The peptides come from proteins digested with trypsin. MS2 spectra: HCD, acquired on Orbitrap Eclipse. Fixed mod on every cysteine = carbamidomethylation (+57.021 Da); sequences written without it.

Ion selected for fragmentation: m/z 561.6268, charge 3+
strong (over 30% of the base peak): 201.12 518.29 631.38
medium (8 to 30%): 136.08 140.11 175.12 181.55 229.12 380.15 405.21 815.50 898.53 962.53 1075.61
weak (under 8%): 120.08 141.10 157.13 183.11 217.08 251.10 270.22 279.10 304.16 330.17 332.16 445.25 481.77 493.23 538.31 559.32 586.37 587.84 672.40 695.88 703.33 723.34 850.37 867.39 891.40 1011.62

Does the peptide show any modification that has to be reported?
Yes. Reportable: oxidation on M7 and propionylation on K8.

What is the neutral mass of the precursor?
1681.859 Da, i.e. (m/z − 1.00728) × 3.

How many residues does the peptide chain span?
13 amino acid residues.

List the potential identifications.
DLTDYLM[+15.9949]K[+56.0262]ILTER
Match probability: 0.90

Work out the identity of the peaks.
175.12	y1
304.16	y2
405.21	y3
518.29	y4
631.38	y5
815.50	y6
962.53	y7
481.77	y7 2+
1075.61	y8
538.31	y8 2+
229.12	b2
330.17	b3
898.53	y7-CH4SO
1011.62	y8-CH4SO
703.33	b6-H2O
850.37	b7-H2O
201.12	a2
217.08	int. TD
251.10	int. DY-CO
279.10	int. DY
332.16	int. M[+15.9949]K[+56.0262]
380.15	int. TDY
445.25	int. LM[+15.9949]K[+56.0262]
493.23	int. LTDY
136.08	imm. Y